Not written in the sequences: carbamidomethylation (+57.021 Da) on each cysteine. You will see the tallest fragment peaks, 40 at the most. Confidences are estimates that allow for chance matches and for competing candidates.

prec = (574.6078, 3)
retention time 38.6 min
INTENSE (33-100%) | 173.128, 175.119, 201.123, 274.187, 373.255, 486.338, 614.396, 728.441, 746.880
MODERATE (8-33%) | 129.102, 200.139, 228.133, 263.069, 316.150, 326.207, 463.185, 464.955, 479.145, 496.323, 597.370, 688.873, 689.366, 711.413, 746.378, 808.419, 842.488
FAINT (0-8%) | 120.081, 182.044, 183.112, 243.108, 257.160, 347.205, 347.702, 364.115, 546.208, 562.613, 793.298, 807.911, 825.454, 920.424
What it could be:
  SLDM[Oxidation]TDNSNNQLVVR [0.99]
Mods: oxidation on M4 | Chemical formula: C68H116N22O28S | Precursor error: -2.0 ppm | Residues whose order the peaks leave open: S1-L2, T5-N7
Interpreted peaks: 173.128 [a2]; 175.119 [y1]; 183.112 [b2-H2O]; 201.123 [b2]; 243.108 [internal NQ]; 257.160 [y2-NH3]; 263.069 [internal DM[Oxidation]]; 274.187 [y2]; 316.150 [b3]; 364.115 [internal DM[Oxidation]T]; 373.255 [y3]; 463.185 [b4]; 479.145 [internal DM[Oxidation]TD]; 486.338 [y4]; 597.370 [y5-NH3]; 614.396 [y5]; 711.413 [y6-NH3]; 728.441 [y6]; 793.298 [b7]; 825.454 [y7-NH3]; 842.488 [y7]

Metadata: Material from Homo sapiens was analysed. Proteolysis was carried out with trypsin. For these spectra the fragmentation method was HCD.